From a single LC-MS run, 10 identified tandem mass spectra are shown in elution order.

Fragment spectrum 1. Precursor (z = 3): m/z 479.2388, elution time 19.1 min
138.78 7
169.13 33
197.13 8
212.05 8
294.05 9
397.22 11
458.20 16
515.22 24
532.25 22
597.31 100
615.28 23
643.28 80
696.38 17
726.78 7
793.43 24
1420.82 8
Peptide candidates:
#1 RGEDGQPVGGPNPR 90%
Error: -1.3 ppm
Bond coverage: 5 of 13
Fragment assignments:
y6: 597.31
y7: 696.38
y8: 793.43
y8²⁺: 397.22
b4: 458.20
b5: 515.22
b6: 643.28
a6: 615.28
int. PV-CO: 169.13
int. PV: 197.13

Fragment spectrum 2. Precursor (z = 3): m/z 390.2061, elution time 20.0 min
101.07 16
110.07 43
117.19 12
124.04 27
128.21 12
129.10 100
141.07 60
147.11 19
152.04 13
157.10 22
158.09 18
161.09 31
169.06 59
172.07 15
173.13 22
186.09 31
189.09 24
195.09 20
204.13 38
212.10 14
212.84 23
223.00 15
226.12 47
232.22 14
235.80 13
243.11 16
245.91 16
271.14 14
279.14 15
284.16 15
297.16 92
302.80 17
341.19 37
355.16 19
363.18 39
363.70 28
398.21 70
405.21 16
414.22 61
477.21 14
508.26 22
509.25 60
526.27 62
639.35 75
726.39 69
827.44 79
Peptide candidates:
#1 ANGVTSIQGHGK 99%
Error: -2.7 ppm
Bond coverage: 10 of 11
Fragment assignments:
y1: 147.11
y2: 204.13
y3: 341.19
y4: 398.21
y5: 526.27
y6: 639.35
y7: 726.39
y7²⁺: 363.70
y8: 827.44
y8²⁺: 414.22
b2: 186.09
b3: 243.11
y1-H2O: 129.10
y5-NH3: 509.25
y8-H2O²⁺: 405.21
b2-NH3: 169.06
a2: 158.09
int. GV: 157.10
int. TS-CO: 161.09
int. NG: 172.07
int. TS: 189.09
int. GH: 195.09
int. NGV: 271.14
imm Q: 101.07
imm H: 110.07

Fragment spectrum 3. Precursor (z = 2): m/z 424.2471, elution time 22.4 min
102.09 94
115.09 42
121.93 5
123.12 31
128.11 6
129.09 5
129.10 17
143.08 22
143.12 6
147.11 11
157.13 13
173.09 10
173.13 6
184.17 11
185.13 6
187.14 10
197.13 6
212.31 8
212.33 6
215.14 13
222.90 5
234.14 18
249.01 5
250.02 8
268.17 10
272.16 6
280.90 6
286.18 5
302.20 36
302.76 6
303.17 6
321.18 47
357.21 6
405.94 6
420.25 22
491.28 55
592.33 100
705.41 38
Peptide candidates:
#1 AAITAVSSK 99%
Error: -1.7 ppm
Bond coverage: 7 of 8
Fragment assignments:
y1: 147.11
y2: 234.14
y3: 321.18
y4: 420.25
y5: 491.28
y6: 592.33
y7: 705.41
b2: 143.08
b4: 357.21
y1-H2O: 129.10
y3-H2O: 303.17
a2: 115.09
int. AI-CO: 157.13
int. TA: 173.09
int. AI: 185.13
int. IT-CO: 187.14
int. IT-H2O: 197.13
int. IT: 215.14
int. AIT-H2O: 268.17
int. TAV: 272.16
int. AIT: 286.18

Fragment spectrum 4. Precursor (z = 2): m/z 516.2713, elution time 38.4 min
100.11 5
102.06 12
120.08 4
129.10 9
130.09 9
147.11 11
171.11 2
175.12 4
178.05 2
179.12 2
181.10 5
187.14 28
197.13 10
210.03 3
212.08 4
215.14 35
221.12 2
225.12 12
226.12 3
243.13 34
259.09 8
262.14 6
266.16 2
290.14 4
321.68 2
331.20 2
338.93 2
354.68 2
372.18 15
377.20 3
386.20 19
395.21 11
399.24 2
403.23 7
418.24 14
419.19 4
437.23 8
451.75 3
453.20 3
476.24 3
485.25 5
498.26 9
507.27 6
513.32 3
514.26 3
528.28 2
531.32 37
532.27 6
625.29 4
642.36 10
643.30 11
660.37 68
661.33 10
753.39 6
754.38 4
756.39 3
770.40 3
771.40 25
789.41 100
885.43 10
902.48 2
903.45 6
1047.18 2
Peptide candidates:
#1 EIEEIRDK 99%
Error: -1.4 ppm
Bond coverage: 7 of 7
Fragment assignments:
y1: 147.11
y2: 262.14
y3: 418.24
y4: 531.32
y4²⁺: 266.16
y5: 660.37
y6: 789.41
y6²⁺: 395.21
y7²⁺: 451.75
b2: 243.13
b3: 372.18
b6: 770.40
b7: 885.43
y1-H2O: 129.10
y1-NH3: 130.09
y4-H2O: 513.32
y5-H2O: 642.36
y5-H2O²⁺: 321.68
y6-H2O: 771.40
y6-H2O²⁺: 386.20
b2-H2O: 225.12
b6-NH3²⁺: 377.20
a1: 102.06
a2: 215.14
precursor-H2O²⁺: 507.27
int. EE: 259.09
int. EIRD: 514.26
int. EEIR: 528.28

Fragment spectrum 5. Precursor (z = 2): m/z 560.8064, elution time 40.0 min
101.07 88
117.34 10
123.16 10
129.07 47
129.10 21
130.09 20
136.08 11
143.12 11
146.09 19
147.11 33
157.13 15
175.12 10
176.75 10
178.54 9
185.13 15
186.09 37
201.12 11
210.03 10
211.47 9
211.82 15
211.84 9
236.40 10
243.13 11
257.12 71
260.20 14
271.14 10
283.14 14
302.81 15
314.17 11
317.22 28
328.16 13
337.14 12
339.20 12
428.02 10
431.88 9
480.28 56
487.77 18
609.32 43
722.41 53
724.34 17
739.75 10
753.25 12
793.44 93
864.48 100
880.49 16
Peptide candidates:
#1 AGQAALEYGLK 90%
Error: +5.2 ppm
Bond coverage: 9 of 10
Fragment assignments:
y1: 147.11
y2: 260.20
y3: 317.22
y4: 480.28
y5: 609.32
y6: 722.41
y7: 793.44
y8: 864.48
b2: 129.07
b3: 257.12
b4: 328.16
y1-H2O: 129.10
y1-NH3: 130.09
y9-H2O²⁺: 487.77
a2: 101.07
int. AL-CO: 157.13
int. AL: 185.13
int. GQ: 186.09
int. LE: 243.13
int. QAA: 271.14
int. ALE: 314.17
imm Y: 136.08

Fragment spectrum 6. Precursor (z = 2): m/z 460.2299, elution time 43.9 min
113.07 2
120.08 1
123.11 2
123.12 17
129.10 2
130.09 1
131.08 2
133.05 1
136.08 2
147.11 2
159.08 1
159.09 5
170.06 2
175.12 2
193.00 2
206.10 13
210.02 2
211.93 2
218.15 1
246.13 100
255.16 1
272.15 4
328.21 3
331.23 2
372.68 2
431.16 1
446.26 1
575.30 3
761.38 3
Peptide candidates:
#1 GTWEDLAK 90%
Error: +0.6 ppm
Bond coverage: 6 of 7
Fragment assignments:
y1: 147.11
y2: 218.15
y3: 331.23
y4: 446.26
y5: 575.30
y6: 761.38
b2: 159.08
y1-H2O: 129.10
y1-NH3: 130.09
y6-NH3²⁺: 372.68
a2: 131.08
imm W: 159.09

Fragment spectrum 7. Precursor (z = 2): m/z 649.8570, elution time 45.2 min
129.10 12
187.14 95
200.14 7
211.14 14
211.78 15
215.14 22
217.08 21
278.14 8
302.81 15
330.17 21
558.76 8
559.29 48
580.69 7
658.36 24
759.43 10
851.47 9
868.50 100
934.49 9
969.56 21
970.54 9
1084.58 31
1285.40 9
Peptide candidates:
#1 TLDTPLVGVNNR 90%
Error: +0.3 ppm
Bond coverage: 5 of 11
Fragment assignments:
y5: 559.29
y6: 658.36
y8: 868.50
y9: 969.56
y10: 1084.58
b2: 215.14
b3: 330.17
y8-NH3: 851.47
a2: 187.14
int. PL: 211.14
int. DT: 217.08

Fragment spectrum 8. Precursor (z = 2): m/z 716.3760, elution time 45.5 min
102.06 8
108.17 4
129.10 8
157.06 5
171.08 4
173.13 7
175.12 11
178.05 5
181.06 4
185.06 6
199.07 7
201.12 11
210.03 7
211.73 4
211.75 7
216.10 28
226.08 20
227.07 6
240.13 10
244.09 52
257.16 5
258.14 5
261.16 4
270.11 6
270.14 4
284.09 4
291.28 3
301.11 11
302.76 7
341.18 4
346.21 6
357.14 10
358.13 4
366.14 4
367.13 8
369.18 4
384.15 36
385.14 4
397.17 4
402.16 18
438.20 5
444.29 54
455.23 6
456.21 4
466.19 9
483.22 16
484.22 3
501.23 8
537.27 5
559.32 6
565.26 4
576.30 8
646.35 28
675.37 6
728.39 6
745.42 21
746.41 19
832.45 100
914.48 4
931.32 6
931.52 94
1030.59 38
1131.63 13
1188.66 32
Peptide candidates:
#1 NEGTVVSVSDGIVR 99%
Error: +0.6 ppm
Bond coverage: 10 of 13
Fragment assignments:
y1: 175.12
y4: 444.29
y5: 559.32
y6: 646.35
y7: 745.42
y8: 832.45
y9: 931.52
y10: 1030.59
y11: 1131.63
y12: 1188.66
b2: 244.09
b3: 301.11
b4: 402.16
b5: 501.23
y2-NH3: 257.16
y7-NH3: 728.39
b2-H2O: 226.08
b2-NH3: 227.07
b3-NH3: 284.09
b4-H2O: 384.15
b5-H2O: 483.22
a2: 216.10
int. TV-CO: 173.13
int. TV: 201.12
int. GTV-H2O: 240.13
int. GTV: 258.14
imm E: 102.06

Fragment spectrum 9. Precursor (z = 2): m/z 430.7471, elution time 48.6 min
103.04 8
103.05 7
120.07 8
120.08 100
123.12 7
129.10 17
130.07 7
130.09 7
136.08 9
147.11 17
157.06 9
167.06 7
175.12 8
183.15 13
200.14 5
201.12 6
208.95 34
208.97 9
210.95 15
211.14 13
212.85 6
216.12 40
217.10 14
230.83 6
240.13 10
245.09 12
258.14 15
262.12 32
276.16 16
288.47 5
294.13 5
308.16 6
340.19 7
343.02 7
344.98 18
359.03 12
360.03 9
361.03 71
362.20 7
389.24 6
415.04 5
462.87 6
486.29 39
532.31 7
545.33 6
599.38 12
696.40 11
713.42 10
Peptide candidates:
#1 FNLPIEK 99%
Error: -0.8 ppm
Bond coverage: 6 of 6
Fragment assignments:
y1: 147.11
y2: 276.16
y3: 389.24
y4: 486.29
y5: 599.38
y6: 713.42
b2: 262.12
y1-H2O: 129.10
y1-NH3: 130.09
y2-H2O: 258.14
y6-NH3: 696.40
b2-NH3: 245.09
imm F: 120.08

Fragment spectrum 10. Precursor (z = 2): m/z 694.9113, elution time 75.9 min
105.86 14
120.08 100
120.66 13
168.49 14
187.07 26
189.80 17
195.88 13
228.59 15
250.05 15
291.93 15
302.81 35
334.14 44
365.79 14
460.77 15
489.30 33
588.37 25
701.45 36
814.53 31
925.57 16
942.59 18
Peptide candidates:
#1 DAFLQLLVTQLK 99%
Error: +0.4 ppm
Bond coverage: 7 of 11
Fragment assignments:
y4: 489.30
y5: 588.37
y6: 701.45
y7: 814.53
y8: 942.59
b2: 187.07
b3: 334.14
y8-NH3: 925.57
imm F: 120.08

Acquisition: Digestion of the proteins employed trypsin.